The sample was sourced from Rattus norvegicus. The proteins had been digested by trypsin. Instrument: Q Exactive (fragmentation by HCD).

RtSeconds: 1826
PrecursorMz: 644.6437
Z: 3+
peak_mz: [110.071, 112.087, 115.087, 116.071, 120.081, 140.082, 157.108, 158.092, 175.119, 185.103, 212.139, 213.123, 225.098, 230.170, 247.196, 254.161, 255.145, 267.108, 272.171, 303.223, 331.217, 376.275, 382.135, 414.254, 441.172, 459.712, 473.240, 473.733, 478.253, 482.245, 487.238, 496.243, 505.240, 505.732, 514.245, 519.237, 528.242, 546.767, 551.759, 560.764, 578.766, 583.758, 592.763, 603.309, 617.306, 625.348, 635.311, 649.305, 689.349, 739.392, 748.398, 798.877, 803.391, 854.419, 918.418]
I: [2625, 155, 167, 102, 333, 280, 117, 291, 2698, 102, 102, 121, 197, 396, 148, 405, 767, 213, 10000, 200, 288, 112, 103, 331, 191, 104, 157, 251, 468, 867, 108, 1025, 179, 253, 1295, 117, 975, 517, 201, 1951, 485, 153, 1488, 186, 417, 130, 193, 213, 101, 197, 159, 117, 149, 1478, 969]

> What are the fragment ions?
175.119 y1 +R, 272.171 y2 +P, 635.311 y5 +FTD, 748.398 y6 +I, 331.217 b1 +[+229.1629]-T, 478.253 b2 +M[+15.9949], 689.349 b5 +PGG, 803.391 b6 +N, 918.418 b7 +D, 528.242 b8^2 +H, 592.763 b9^2 +E, 649.305 b10^2 +I, 157.108 y1-18, 158.092 y1-17, 254.161 y2-18, 255.145 y2-17, 617.306 y5-18, 414.254 b2-64, 625.348 b5-64, 739.392 b6-64, 854.419 b7-64, 519.237 b8-18^2, 583.758 b9-18^2, 303.223 a1, 267.108 int. HE, 382.135 int. DHE, 441.172 int. PGGND, 110.071 imm. H, 112.087 imm. R-17, 120.081 imm. F, 230.170 cleaved tag

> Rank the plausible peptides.
1. [+229.1629]-TM[+15.9949]PGGNDHEIFTDPR	secure

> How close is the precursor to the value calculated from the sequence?
From the calculated m/z, 644.6421, an error of +2.4 ppm follows.

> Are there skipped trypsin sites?
Count: 0.

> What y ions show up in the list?
y1, y2, y5 and y6.

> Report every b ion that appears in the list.
b1, b2, b5, b6, b7, b8, b9 and b10.